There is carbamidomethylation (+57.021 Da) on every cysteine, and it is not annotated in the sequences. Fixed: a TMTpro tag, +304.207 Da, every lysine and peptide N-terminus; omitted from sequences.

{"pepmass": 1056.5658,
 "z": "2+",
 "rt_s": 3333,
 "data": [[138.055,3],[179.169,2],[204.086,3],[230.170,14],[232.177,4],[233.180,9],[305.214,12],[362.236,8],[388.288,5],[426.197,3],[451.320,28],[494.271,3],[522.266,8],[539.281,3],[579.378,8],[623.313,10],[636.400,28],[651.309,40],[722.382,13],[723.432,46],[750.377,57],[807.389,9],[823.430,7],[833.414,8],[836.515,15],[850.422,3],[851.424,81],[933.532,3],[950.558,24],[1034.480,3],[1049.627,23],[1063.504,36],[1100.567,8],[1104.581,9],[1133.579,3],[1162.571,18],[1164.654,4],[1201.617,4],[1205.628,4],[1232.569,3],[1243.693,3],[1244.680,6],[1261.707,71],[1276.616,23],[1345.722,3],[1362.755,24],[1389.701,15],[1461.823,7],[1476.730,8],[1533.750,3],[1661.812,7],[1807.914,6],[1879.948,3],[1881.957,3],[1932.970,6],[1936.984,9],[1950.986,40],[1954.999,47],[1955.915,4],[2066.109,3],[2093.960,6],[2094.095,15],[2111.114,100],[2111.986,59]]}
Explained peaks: 305.214 is intact tag, 362.236 is b1, 426.197 is PDVN internal, 451.320 is y1, 494.271 is a2, 522.266 is b2, 539.281 is PDVNI internal, 579.378 is y2, 623.313 is a3, 636.400 is y3, 651.309 is b3, 722.382 is a4, 723.432 is y4, 750.377 is b4, 823.430 is a5, 833.414 is b5-18, 836.515 is y5, 851.424 is b5, 933.532 is y6-17, 950.558 is y6, 1049.627 is y7, 1063.504 is b7, 1162.571 is b8, 1164.654 is y8, 1243.693 is y9-18, 1244.680 is y9-17, 1261.707 is y9, 1276.616 is b9, 1345.722 is y10-17, 1362.755 is y10, 1389.701 is b10, 1461.823 is y11, 1476.730 is b11, 1533.750 is b12, 1661.812 is b13
Leading candidate: GCEVTPDVNISGQK
Reliability: 0.99
Calculated monoisotopic mass: 2111.1178 Da | Error: -0.4 ppm | Explained intensity: 63% | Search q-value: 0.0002 | From protein: FERM domain containing kindlin 2 (Fermt2, A0A8I6G699) | Residues: 672-685 | Neutral mass: 2111.117 Da

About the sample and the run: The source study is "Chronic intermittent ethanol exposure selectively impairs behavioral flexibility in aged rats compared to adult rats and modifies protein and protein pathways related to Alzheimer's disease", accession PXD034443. Sample from Rattus norvegicus. The sample: material: hippocampus; time: aged (70 weeks old at start); tmt mix: ethanol gavage and water gavage rats; fraction: 20. Protein digestion was performed with trypsin. Acquired on Q Exactive HF.